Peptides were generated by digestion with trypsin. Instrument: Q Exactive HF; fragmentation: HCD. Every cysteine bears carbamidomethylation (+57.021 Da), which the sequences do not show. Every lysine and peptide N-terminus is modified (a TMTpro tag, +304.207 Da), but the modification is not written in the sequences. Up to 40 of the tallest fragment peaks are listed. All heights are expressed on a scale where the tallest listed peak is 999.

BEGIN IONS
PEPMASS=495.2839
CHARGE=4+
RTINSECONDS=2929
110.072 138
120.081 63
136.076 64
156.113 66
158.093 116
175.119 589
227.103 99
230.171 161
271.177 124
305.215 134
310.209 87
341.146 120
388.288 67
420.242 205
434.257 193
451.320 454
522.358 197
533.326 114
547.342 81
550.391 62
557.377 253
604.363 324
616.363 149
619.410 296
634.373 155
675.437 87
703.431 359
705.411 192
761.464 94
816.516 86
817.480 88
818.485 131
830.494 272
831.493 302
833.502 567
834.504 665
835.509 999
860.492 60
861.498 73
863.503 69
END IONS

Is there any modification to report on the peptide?
Nope.

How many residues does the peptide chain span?
Peptide length = 14 residues.

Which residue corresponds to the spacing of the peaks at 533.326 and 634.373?
The separation is 101.047, consistent with threonine (T) at residue mass 101.048.

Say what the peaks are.
y1 (451.320) | y2 (522.358) | y3 (619.410) | y3(2+) (310.209) | b1 (420.242) | b2 (533.326) | b3 (634.373) | b4 (705.411) | b6 (861.498) | b3-H2O (616.363) | a6 (833.502) | PEN internal (341.146) | tag ion (305.215)

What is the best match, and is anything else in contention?
* DLTAVGSPENAPAK	99%